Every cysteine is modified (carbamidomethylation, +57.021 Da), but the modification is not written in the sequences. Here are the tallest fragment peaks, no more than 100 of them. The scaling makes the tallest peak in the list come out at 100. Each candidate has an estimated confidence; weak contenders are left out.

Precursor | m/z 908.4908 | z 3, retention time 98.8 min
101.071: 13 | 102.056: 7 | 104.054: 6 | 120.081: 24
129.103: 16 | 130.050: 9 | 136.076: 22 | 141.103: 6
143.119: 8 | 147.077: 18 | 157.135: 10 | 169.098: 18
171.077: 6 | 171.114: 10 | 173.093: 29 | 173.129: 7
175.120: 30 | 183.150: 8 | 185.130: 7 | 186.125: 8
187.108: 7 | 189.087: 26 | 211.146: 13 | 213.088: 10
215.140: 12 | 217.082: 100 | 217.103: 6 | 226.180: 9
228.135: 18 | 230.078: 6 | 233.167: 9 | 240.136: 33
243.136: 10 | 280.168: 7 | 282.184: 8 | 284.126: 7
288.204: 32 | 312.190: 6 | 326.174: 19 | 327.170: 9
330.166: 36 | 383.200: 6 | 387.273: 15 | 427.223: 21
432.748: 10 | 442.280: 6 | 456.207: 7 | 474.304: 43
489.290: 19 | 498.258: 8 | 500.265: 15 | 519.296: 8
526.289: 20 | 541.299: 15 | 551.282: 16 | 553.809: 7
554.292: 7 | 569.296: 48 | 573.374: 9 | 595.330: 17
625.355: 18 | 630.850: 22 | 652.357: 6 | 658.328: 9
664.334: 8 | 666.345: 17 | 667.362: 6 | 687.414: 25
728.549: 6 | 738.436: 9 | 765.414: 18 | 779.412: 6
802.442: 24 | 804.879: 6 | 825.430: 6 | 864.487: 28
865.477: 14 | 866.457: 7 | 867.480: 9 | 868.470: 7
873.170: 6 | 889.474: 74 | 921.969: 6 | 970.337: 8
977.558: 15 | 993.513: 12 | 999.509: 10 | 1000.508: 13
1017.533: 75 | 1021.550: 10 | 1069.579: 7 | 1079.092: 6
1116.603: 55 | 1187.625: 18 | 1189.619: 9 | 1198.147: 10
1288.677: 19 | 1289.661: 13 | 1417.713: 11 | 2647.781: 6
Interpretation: SELPAAPSIEVVIETAVQSDNVSVLR
Probability correct: 99%
Elemental formula: C118H199N31O42
Monoisotopic mass: 2722.4389 Da
Cleavages seen: 20 of 25
Neutral mass: 2722.451 Da
Ions assigned: 101.071: immonium Q, 102.056: immonium E, 141.103: internal-PA-CO, 143.119: internal-AV-CO, 169.098: internal-PA, 171.114: internal-AV, 173.093: internal-TA, 175.120: y1, 183.150: internal-LP-CO, 187.108: internal-VS, 189.087: a2, 211.146: internal-LP, 215.140: internal-EL-CO, 217.082: b2, 228.135: internal-VQ, 230.078: internal-DN, 240.136: internal-PAA, 243.136: internal-EL, 282.184: internal-LPA, 288.204: y2, 330.166: b3, 387.273: y3, 427.223: b4, 474.304: y4, 498.258: b5, 500.265: y9-H2O 2+, 526.289: internal-PSIEV, 541.299: a6, 551.282: b6-H2O, 569.296: b6, 573.374: y5, 625.355: internal-PSIEVV, 666.345: b7, 687.414: y6, 802.442: y7, 866.457: b9, 889.474: y8, 999.509: y9-H2O, 1000.508: y9-NH3, 1017.533: y9, 1069.579: y20-NH3 2+, 1116.603: y10, 1187.625: y11, 1288.677: y12, 1417.713: y13

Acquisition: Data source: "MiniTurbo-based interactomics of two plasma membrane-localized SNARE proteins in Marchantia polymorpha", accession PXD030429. Sample: Marchantia polymorpha. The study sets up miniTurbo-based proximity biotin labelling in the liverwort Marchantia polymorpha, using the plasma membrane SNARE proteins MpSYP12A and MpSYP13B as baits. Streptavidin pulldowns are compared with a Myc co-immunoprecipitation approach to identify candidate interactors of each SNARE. Proteolysis: trypsin. Acquired on Q Exactive with HCD.